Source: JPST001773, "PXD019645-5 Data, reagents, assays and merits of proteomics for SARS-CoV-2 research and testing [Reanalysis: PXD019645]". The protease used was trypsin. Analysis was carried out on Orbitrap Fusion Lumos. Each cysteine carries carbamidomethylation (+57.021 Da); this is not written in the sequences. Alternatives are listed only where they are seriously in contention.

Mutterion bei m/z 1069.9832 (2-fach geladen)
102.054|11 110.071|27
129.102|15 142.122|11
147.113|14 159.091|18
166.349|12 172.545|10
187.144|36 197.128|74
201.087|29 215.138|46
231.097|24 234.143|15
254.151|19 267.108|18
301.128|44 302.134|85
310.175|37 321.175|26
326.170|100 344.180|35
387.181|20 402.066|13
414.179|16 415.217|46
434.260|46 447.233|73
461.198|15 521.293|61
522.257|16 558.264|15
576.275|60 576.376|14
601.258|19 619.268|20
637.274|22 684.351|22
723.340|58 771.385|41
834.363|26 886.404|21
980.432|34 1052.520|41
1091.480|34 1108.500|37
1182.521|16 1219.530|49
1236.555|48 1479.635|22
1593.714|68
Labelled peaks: 147.113 is y1, 310.175 is y2, 447.233 is y3, 576.275 is y4, 723.340 is y5, 1108.500 is y8, 1236.555 is y9, 1593.714 is y13, 215.138 is b2, 344.180 is b3, 415.217 is b4, 129.102 is y1-H2O, 558.264 is y4-H2O, 1091.480 is y8-NH3, 1219.530 is y9-NH3, 197.128 is b2-H2O, 326.170 is b3-H2O, 187.144 is a2, 201.087 is internal-EA, 231.097 is internal-TE, 267.108 is internal-EH, 301.128 is internal-HY, 302.134 is internal-TEA, 102.054 is Imm-E, 110.071 is Imm-H, 159.091 is Imm-W
Potential peptides:
  LTEAMGGGWQQEQFEHYK (firm, 99%)
PTMs: none | Mass error: -0.4 ppm | Explained intensity: 66% | Bond coverage: 11 of 17 | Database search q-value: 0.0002 | Order not shown by the fragments: L1-T2, G6-W9, Q11-Q13